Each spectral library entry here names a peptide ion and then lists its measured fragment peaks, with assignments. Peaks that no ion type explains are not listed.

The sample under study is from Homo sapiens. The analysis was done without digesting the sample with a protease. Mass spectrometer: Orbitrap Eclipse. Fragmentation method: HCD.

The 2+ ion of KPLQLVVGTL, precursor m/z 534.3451
132.102; 772 <y1>
215.139; 283 <y2-H2O>
226.155; 210 <b2>
233.150; 540 <y2>
258.145; 119 <int VGT>
272.161; 870 <y3-H2O>
290.172; 135 <y3>
339.203; 259 <int PLQ>
341.217; 157 <int QLV>
371.230; 306 <y4-H2O>
452.288; 267 <int PLQL>
467.299; 148 <b4>
525.340; 314 <parent-H2O^2+>
551.356; 320 <int PLQLV>
580.383; 383 <b5>
650.423; 136 <int PLQLVV>
651.454; 132 <a6>
679.451; 999 <b6>
750.525; 121 <a7>
778.520; 863 <b7>
835.542; 568 <b8>
918.578; 171 <b9-H2O>
936.590; 400 <b9>
Posterior probability: 0.99

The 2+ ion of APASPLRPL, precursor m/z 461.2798
132.102; 167 <y1>
141.102; 672 <a2>
169.097; 580 <b2>
222.124; 66 <b3-H2O>
229.155; 60 <y2>
240.135; 163 <b3>
256.129; 179 <int PAS>
298.201; 182 <y5^2+>
309.157; 63 <b4-H2O>
327.167; 79 <b4>
332.711; 85 <y6-H2O^2+>
367.246; 60 <y3-H2O>
425.762; 321 <y8^2+>
498.340; 68 <y4>
595.393; 806 <y5>
682.425; 804 <y6>
753.462; 999 <y7>
Posterior probability: 0.99